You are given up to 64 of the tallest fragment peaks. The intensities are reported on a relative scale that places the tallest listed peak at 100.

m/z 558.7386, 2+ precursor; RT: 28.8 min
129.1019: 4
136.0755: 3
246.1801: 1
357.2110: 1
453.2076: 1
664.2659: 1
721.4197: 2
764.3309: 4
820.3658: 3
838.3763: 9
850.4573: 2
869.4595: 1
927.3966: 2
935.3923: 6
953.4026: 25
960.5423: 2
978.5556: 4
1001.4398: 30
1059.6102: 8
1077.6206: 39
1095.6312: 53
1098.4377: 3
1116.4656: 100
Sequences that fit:
  DGYGRDRDY | near certain
Monoisotopic mass: 1115.4632 Da
Cleavages seen: 4 of 8
Measured neutral mass: 1115.463 Da
Labelled peaks: 136.0755 = imm(Y); 453.2076 = y3; 664.2659 = b6; 764.3309 = y6-NH3; 820.3658 = b7; 927.3966 = y7-NH3; 935.3923 = b8; 1001.4398 = y8; 1116.4656 = parent

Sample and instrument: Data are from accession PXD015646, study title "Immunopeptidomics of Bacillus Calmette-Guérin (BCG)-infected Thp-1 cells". The sample: organism: Homo sapiens infected with Mycobacterium bovis BCG; strain: THP-1; material: macrophage-like cells (PMA-differentiated); treatment: infection with BCG-GFP; extract: HLA class I-bound peptides (W6/32 immunoprecipitation); fraction: pooled odd HPLC fractions. Which protease was used? None; the peptides were measured undigested. The instrument was Orbitrap Fusion Lumos.